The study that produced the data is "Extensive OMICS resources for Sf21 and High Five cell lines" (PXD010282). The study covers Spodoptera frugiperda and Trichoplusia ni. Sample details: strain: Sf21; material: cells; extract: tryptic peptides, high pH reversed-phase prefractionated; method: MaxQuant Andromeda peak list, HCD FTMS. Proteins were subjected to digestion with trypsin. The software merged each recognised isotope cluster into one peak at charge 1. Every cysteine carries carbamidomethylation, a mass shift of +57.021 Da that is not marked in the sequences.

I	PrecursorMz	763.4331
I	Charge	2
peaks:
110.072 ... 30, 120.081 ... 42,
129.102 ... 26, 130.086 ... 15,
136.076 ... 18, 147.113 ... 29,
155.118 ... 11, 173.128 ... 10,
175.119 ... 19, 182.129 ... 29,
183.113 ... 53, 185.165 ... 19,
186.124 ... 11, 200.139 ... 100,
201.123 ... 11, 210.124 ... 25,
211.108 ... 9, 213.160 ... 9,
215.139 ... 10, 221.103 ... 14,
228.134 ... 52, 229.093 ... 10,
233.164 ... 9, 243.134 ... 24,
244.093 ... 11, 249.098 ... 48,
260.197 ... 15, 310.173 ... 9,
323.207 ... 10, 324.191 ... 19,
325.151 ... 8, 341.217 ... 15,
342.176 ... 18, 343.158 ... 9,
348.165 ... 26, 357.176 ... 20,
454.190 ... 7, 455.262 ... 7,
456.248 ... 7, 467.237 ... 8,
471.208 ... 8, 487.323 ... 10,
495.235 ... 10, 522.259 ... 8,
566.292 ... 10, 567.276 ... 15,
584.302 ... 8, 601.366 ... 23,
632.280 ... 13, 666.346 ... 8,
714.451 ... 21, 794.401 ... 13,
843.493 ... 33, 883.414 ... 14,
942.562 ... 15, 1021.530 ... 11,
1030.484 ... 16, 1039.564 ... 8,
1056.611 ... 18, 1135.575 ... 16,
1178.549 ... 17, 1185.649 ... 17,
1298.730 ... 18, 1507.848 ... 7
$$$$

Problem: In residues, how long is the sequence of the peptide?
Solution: Peptide length = 13 residues.

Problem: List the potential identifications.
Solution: QVLENVEINNLIK
Certainty: 0.99

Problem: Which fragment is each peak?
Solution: 147.113 = y1; 260.197 = y2; 487.323 = y4; 601.366 = y5; 714.451 = y6; 843.493 = y7; 942.562 = y8; 1056.611 = y9; 1185.649 = y10; 1298.730 = y11; 228.134 = b2; 341.217 = b3; 584.302 = b5; 129.102 = y1-H2O; 130.086 = y1-NH3; 210.124 = b2-H2O; 211.108 = b2-NH3; 323.207 = b3-H2O; 324.191 = b3-NH3; 566.292 = b5-H2O; 567.276 = b5-NH3; 666.346 = b6-NH3; 794.401 = b7-H2O; 1021.530 = b9-H2O; 1135.575 = b10-H2O; 200.139 = a2; 185.165 = int(VL-CO); 213.160 = int(VL); 215.139 = int(LE-CO); 229.093 = int(NN); 243.134 = int(LE); 244.093 = int(EN); 325.151 = int(ENV-H2O); 342.176 = int(INN); 343.158 = int(ENV); 357.176 = int(LEN); 455.262 = int(INNL); 456.248 = int(VLEN)

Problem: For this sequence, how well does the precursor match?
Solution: Theoretical m/z = 763.4329, thus error = +0.3 ppm.

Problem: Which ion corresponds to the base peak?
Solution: The peak at m/z 200.139 comes from a2, that is, the first 2 residues (QV), charge 1+, minus CO.

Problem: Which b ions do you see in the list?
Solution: b2, b3 and b5.